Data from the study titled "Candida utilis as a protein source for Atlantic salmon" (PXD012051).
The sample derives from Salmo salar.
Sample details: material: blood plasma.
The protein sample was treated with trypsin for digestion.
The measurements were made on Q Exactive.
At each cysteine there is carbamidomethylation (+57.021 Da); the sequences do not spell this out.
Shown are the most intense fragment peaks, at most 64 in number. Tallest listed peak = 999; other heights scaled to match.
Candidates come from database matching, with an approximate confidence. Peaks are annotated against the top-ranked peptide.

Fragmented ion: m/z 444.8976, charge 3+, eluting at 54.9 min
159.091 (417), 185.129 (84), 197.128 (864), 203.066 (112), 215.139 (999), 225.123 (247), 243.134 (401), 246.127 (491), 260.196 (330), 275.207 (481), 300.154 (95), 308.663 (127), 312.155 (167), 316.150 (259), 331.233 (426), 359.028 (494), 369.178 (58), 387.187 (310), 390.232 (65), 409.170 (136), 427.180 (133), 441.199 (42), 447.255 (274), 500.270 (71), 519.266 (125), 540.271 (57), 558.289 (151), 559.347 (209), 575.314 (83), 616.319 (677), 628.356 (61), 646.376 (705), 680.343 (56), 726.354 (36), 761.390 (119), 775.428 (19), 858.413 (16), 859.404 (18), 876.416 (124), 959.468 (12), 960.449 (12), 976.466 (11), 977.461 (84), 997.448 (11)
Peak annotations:
| m/z | ion |
|---|---|
| 275.207 | y2 |
| 390.232 | y3 |
| 447.255 | y4 |
| 575.314 | y5 |
| 761.390 | y6 |
| 876.416 | y7 |
| 977.461 | y8 |
| 243.134 | b2 |
| 558.289 | y5-NH3 |
| 858.413 | y7-H2O |
| 959.468 | y8-H2O |
| 960.449 | y8-NH3 |
| 225.123 | b2-H2O |
| 215.139 | a2 |
| 159.091 | W immonium |
Sequences that fit:
1) IELTDWQGN(deam)KK 98%
Modifications: deamidation on N9; Chemical formula: C59H93N15O20; Calculated mass: 1331.6721 Da; Explained intensity: 36%; Bond coverage: 8 of 10; Protein match: Fibrinogen gamma chain (fgg, A0A1S3RF10); Position in protein: 267-277; Taxon: Salmo salar; Residues the ladder does not order: I1-E2